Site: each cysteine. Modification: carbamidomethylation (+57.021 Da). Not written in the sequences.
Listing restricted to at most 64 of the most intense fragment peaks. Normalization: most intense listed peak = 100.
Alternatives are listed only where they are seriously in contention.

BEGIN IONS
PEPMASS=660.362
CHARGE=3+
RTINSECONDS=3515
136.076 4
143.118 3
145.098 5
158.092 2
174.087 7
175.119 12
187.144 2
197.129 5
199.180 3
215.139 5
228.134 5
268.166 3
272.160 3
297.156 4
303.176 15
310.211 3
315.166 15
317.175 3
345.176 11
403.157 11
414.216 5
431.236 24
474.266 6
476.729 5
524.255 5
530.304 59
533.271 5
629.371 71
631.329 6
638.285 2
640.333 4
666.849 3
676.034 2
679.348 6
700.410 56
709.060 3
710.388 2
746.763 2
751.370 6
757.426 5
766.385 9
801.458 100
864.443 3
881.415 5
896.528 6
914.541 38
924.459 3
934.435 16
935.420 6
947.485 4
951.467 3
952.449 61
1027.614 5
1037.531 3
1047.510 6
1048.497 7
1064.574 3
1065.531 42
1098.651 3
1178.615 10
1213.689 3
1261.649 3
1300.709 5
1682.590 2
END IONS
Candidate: NSLVQHSN[Deamidated]AILTAVVQGAR
Certainty: firm, 98%
Modified residues: deamidation on N8
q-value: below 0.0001
Protein: Importin-95 (SMACR_05454, A0A8S8ZI08)
Species: Sordaria macrospora
Order taken from the database: N1-L3, V4-H6, G17-A18
Peak labels: 158.092 is y1-NH3, 174.087 is a2, 175.119 is y1, 187.144 is internal LT-CO, 197.129 is internal LT-H2O, 215.139 is internal LT, 228.134 is internal VQ, 272.160 is internal TAV, 297.156 is b3-H2O, 303.176 is y3, 315.166 is b3, 414.216 is y4-NH3, 431.236 is y4, 476.729 is b9^2+, 530.304 is y5, 533.271 is b10^2+, 629.371 is y6, 631.329 is b12-H2O^2+, 640.333 is b12^2+, 666.849 is b13-H2O^2+, 679.348 is b6, 700.410 is y7, 710.388 is y14-H2O^2+, 766.385 is b7, 801.458 is y8, 881.415 is b8, 896.528 is y9-H2O, 914.541 is y9, 924.459 is a9, 934.435 is b9-H2O, 935.420 is b9-NH3, 952.449 is b9, 1027.614 is y10, 1037.531 is a10, 1047.510 is b10-H2O, 1048.497 is b10-NH3, 1065.531 is b10, 1098.651 is y11, 1178.615 is b11, 1213.689 is y12, 1261.649 is b12-H2O, 1300.709 is y13

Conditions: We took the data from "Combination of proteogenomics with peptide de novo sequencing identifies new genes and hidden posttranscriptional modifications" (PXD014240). The sample comes from Sordaria macrospora. Experimental condition: strain: R19027 (wild type); genotype: wild type; genome: PRJNA391581; material: mycelium; time: 7 days; medium: BMM liquid medium; method: trypsin digestion, pH 8. Cleavage enzyme: trypsin.